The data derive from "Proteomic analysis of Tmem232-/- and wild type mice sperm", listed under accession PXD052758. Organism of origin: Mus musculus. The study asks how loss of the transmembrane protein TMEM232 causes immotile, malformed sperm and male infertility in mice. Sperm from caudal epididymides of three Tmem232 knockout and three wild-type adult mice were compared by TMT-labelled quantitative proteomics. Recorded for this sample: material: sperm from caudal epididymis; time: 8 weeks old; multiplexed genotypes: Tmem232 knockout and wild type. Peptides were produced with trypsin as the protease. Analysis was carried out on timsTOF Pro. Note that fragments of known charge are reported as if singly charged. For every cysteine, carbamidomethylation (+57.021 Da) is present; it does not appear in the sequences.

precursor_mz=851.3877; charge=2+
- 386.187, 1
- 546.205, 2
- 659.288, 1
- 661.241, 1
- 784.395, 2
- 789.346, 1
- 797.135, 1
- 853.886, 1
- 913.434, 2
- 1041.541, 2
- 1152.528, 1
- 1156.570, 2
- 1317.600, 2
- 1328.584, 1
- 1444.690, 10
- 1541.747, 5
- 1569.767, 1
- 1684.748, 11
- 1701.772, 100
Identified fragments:
m/z 386.19: b3
m/z 661.24: b5
m/z 784.40: y6
m/z 789.35: b6
m/z 913.43: y7
m/z 1041.54: y8
m/z 1156.57: y9
m/z 1444.69: y11
m/z 1541.75: y12
m/z 1701.77: precursor
Candidate peptides: {"CPKCDKEVYFAER": "99%"}
Mods: only the fixed ones
Theoretical neutral mass: 1700.7651 Da
Precursor error: -2.5 ppm
Share of listed intensity explained: 85%
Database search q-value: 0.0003
Taxon: Mus musculus
Measured neutral mass: 1700.761 Da
Stretches of unproven order: V8-R13